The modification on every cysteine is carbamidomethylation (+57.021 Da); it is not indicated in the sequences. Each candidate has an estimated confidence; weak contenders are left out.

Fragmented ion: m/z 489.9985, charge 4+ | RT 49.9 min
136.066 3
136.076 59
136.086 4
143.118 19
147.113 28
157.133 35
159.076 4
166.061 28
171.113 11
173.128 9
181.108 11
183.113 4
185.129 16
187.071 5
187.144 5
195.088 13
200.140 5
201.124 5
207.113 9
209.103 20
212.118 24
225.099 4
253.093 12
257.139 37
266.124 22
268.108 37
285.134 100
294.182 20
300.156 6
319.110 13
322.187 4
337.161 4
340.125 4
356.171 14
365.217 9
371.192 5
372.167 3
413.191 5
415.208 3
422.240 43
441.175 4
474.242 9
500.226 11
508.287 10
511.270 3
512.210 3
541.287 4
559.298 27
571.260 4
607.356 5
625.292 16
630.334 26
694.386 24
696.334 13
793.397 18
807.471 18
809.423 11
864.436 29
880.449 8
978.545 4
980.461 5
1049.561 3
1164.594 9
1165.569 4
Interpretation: FHALTSHDAIAYAHGAFK
Assignment confidence: almost certain
Chemical formula: C91H129N25O24
Observed mass: 1955.965 Da
Stretches of unproven order: F1-H2, L4-A9
Assignments: 147.113 y1 | 294.182 y2 | 365.217 y3 | 183.113 y3^2+ | 422.240 y4 | 559.298 y5 | 630.334 y6 | 793.397 y7 | 864.436 y8 | 285.134 b2 | 356.171 b3 | 980.461 b9 | 257.139 a2 | 157.133 internal AL-CO | 159.076 internal DA-CO | 181.108 internal HA-CO | 185.129 internal AL | 187.071 internal DA | 195.088 internal HG | 209.103 internal HA | 225.099 internal SH | 253.093 internal HD | 266.124 internal AHG | 300.156 internal DAI | 322.187 internal HAL | 337.161 internal AHGA | 340.125 internal SHD | 371.192 internal DAIA | 372.167 internal YAH | 413.191 internal HGAF | 441.175 internal TSHD | 136.076 imm(Y)

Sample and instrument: Sample details: organism: Helicobacter pylori. The proteins were cleaved with trypsin.